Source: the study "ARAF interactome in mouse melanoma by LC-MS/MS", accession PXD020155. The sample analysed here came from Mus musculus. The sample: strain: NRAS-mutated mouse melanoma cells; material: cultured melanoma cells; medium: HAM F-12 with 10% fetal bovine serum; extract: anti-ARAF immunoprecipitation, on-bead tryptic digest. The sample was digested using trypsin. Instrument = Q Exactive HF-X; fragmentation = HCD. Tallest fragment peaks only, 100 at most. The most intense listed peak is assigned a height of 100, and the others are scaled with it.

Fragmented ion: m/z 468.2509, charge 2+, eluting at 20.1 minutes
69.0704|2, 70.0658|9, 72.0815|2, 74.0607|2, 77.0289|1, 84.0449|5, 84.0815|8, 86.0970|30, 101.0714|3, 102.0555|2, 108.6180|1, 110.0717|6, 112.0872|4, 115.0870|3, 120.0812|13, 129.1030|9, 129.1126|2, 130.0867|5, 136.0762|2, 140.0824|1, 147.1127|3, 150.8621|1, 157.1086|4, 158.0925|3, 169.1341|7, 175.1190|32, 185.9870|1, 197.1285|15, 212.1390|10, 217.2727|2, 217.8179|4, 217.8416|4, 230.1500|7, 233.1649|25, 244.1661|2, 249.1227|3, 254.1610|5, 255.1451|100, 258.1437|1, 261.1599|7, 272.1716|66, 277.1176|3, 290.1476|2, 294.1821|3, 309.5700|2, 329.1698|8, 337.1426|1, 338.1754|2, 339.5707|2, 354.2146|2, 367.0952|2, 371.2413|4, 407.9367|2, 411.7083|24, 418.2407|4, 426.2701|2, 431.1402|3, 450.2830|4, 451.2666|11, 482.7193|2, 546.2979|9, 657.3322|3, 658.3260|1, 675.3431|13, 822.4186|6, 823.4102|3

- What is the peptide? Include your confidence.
  IFEQKDR
ID confidence: near certain
Not ruled out: n/a

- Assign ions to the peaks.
  84.0449 -> imm E-H2O, 84.0815 -> imm K-NH3, 86.0970 -> imm L/I, 101.0714 -> imm Q, 102.0555 -> imm E, 112.0872 -> imm R-NH3, 120.0812 -> imm F, 129.1126 -> imm R, 157.1086 -> y(1)-H2O, 158.0925 -> y(1)-NH3, 175.1190 -> y(1), 233.1649 -> a(2), 261.1599 -> b(2), 290.1476 -> y(2), 329.1698 -> y(5)-H2O^2, 338.1754 -> y(5)^2, 411.7083 -> y(6)^2, 418.2407 -> y(3), 546.2979 -> y(4), 657.3322 -> y(5)-H2O, 675.3431 -> y(5), 822.4186 -> y(6)

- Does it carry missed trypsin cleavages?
  1, located after K5.

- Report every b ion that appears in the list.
  b2.

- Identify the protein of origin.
  Nuclear pore complex protein Nup88 (Nup88, Q8CEC0), residues 255 to 261; the same sequence is also encoded elsewhere (other genes: 2).

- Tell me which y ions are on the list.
  y1, y2, y3, y4, y5 and y6.